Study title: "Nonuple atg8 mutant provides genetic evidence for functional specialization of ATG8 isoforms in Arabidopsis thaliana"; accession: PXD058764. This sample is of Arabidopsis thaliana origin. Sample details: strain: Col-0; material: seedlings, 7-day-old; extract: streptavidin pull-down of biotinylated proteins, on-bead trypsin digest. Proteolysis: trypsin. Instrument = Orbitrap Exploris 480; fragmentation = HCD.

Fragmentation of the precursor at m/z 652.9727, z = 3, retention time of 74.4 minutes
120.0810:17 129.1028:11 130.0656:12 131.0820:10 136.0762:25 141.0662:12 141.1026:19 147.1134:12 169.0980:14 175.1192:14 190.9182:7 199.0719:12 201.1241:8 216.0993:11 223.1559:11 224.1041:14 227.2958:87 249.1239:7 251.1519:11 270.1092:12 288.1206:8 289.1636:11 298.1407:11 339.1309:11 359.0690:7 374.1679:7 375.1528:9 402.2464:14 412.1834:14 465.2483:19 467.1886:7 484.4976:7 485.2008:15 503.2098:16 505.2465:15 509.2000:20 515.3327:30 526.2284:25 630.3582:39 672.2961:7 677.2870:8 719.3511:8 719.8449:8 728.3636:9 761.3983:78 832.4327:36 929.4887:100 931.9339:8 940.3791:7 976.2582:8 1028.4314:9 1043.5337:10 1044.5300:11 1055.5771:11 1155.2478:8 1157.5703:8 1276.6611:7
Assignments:
- 175.1192: y1
- 289.1636: y2
- 402.2464: y3
- 515.3327: y4
- 630.3582: y5
- 761.3983: y6
- 832.4327: y7
- 929.4887: y8
- 465.2483: y8++
- 1043.5337: y9
- 1157.5703: y10
- 288.1206: b3
- 375.1528: b4
- 503.2098: b5
- 1028.4314: b10
- 719.3511: y13-NH3++
- 199.0719: b2-H2O
- 270.1092: b3-H2O
- 485.2008: b5-H2O
- 141.1026: int(PA-CO)
- 169.0980: int(PA)
- 216.0993: int(SQ)
- 298.1407: int(PAE)
- 374.1679: int(SASQ)
- 412.1834: int(PAEN)
- 526.2284: int(PAENN)
- 1044.5300: y9 iso1
Rank 1: ESASQPAENNPAMDLINR [99%]
Modifications: none; Molecular formula: C79H129N25O31S; Intensity explained: 59%; Measured neutral mass: 1955.896 Da; Stretches of unproven order: E1-A3, P6-E8